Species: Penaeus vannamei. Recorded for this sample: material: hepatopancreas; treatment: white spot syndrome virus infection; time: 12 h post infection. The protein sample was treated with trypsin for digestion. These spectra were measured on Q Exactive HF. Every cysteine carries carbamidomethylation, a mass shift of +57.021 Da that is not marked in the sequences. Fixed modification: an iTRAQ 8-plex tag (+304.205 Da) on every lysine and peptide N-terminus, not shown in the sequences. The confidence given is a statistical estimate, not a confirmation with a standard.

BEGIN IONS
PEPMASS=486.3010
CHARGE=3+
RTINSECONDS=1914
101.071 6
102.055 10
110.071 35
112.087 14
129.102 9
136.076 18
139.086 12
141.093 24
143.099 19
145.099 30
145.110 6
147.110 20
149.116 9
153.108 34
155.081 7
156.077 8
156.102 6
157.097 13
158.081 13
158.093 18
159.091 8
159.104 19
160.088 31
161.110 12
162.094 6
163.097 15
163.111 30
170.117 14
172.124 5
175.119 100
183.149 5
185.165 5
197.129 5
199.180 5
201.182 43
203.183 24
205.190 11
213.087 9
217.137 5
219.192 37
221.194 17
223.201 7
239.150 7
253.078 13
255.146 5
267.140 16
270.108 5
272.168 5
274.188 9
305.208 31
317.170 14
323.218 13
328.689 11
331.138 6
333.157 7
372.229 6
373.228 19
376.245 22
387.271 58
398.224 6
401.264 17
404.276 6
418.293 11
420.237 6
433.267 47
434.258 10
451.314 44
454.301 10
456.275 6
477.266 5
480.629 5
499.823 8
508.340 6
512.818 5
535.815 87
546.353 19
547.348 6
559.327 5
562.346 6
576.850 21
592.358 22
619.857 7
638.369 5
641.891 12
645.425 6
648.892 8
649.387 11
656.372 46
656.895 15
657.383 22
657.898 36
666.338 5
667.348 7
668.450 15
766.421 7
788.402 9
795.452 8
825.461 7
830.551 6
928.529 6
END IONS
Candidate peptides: {"QIVRPGDLVR": "secure"}
Modifications: only the fixed ones | Mass error: -1.2 ppm | Explained intensity: 33% | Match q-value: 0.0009 | From protein: Putative basement membrane-specific heparan sulfate proteoglycan core protein isoform X11 (C7M84_005268, A0A3R7SUV3) | Position in protein: 1294-1303 | Taxon: Penaeus vannamei | Neutral mass: 1455.881 Da
Marked peaks:
- Q immonium, 101.071
- R-NH3 immonium, 112.087
- y1-NH3, 158.093
- y1, 175.119
- PGD internal, 270.108
- y2, 274.188
- y6++, 328.689
- y3, 387.271
- y7-NH3++, 398.224
- b4++, 401.264
- b1, 433.267
- y8++, 456.275
- p-NH3+++, 480.629
- y9++, 512.818
- b7++, 535.815
- b2, 546.353
- y5, 559.327
- b8++, 592.358
- y6-H2O, 638.369
- b9++, 641.891
- b3, 645.425
- y6, 656.372
- y7-NH3, 795.452